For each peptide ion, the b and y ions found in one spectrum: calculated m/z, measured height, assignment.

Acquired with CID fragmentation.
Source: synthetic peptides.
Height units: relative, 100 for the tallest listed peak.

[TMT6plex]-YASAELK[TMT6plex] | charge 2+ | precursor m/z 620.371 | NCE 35
```text
pic 376.2757 / 57 (y1+)
pic 393.2336 / 65 (b1+)
pic 424.2580 / 1 (y6++)
pic 464.2707 / 67 (b2+)
pic 489.3598 / 82 (y2+)
pic 551.3027 / 38 (b3+)
pic 689.4395 / 36 (y4+)
pic 751.3824 / 71 (b5+)
pic 776.4716 / 100 (y5+)
pic 847.5087 / 62 (y6+)
pic 864.4664 / 25 (b6+)
```

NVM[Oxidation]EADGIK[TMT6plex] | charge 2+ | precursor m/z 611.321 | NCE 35
```text
pic 214.1186 / 2 (b2+)
pic 331.2077 / 1 (y4++)
pic 361.1540 / 7 (b3+)
pic 376.2757 / 100 (y1+)
pic 489.3598 / 10 (y2+)
pic 490.1966 / 11 (b4+)
pic 504.7653 / 29 (y7++)
pic 546.3813 / 35 (y3+)
pic 554.2995 / 5 (y8++)
pic 561.2337 / 18 (b5+)
pic 661.4082 / 25 (y4+)
pic 676.2607 / 18 (b6+)
pic 732.4453 / 15 (y5+)
pic 733.2821 / 11 (b7+)
pic 846.3662 / 61 (b8+)
pic 861.4879 / 13 (y6+)
pic 1008.5233 / 11 (y7+)
```

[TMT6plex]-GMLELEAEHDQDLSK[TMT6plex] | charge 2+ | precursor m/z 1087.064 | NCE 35
```text
pic 376.2757 / 45 (y1+)
pic 418.2321 / 20 (b2+)
pic 463.3078 / 17 (y2+)
pic 531.3162 / 24 (b3+)
pic 576.3918 / 80 (y3+)
pic 620.3157 / 3 (b9++)
pic 636.3251 / 2 (y9++)
pic 660.3588 / 75 (b4+)
pic 677.8292 / 4 (b10++)
pic 691.4188 / 15 (y4+)
pic 741.8585 / 2 (b11++)
pic 757.3884 / 3 (y11++)
pic 773.4429 / 44 (b5+)
pic 799.3719 / 11 (b12++)
pic 819.4774 / 71 (y5+)
pic 821.9097 / 3 (y12++)
pic 855.9139 / 7 (b13++)
pic 878.4517 / 6 (y13++)
pic 899.4299 / 5 (b14++)
pic 902.4855 / 100 (b6+)
pic 934.5043 / 42 (y6+)
pic 943.9720 / 5 (y14++)
pic 973.5226 / 55 (b7+)
pic 1071.5632 / 46 (y7+)
pic 1102.5652 / 58 (b8+)
pic 1200.6058 / 28 (y8+)
pic 1239.6241 / 22 (b9+)
pic 1271.6429 / 62 (y9+)
pic 1354.6510 / 88 (b10+)
pic 1400.6855 / 25 (y10+)
pic 1482.7096 / 11 (b11+)
pic 1513.7695 / 30 (y11+)
pic 1597.7366 / 67 (b12+)
pic 1642.8121 / 12 (y12+)
pic 1710.8206 / 10 (b13+)
pic 1755.8962 / 7 (y13+)
pic 1797.8527 / 5 (b14+)
pic 1886.9368 / 2 (y14+)
```